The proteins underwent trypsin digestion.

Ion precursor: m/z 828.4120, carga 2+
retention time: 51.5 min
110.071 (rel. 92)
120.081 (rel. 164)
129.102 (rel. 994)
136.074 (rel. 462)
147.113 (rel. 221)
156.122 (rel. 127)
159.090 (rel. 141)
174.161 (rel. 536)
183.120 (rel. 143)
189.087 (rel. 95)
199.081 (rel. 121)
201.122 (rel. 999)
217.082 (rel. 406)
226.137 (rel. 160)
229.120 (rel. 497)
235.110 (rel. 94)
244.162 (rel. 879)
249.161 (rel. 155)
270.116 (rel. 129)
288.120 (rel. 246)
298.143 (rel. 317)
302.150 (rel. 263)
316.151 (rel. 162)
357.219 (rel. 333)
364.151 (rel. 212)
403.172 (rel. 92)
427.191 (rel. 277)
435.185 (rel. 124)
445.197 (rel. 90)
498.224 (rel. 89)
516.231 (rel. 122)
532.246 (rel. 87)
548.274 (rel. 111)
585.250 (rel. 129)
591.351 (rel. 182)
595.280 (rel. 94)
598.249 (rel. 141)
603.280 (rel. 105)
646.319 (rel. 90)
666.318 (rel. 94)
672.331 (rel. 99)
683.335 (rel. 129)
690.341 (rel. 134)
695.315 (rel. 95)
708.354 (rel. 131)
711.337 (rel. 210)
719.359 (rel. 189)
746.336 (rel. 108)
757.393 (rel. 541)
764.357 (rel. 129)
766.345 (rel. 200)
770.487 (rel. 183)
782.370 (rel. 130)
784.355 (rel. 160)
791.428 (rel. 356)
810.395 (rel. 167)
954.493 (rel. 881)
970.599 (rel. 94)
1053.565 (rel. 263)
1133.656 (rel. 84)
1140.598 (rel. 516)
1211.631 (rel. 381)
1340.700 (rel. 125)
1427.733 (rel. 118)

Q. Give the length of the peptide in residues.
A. Its length is 15 residues.

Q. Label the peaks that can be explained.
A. [(147.113, "y1"), (244.162, "y2"), (591.351, "y5"), (791.428, "y7"), (954.493, "y8"), (1053.565, "y9"), (1140.598, "y10"), (1211.631, "y11"), (229.120, "b2"), (316.151, "b3"), (445.197, "b4"), (516.231, "b5"), (129.102, "y1-H2O"), (298.143, "b3-H2O"), (498.224, "b5-H2O"), (585.250, "b6-H2O"), (201.122, "a2"), (189.087, "int(SE-CO)"), (217.082, "int(SE)"), (235.110, "int(YA)"), (288.120, "int(SEA)"), (364.151, "int(YAE)"), (435.185, "int(AEYA)"), (136.074, "imm(Y)")]

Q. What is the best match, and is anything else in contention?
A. DLSEASVYAEYALPK
Conf.: 99%

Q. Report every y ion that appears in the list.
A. y1, y2, y5, y7, y8, y9, y10 and y11.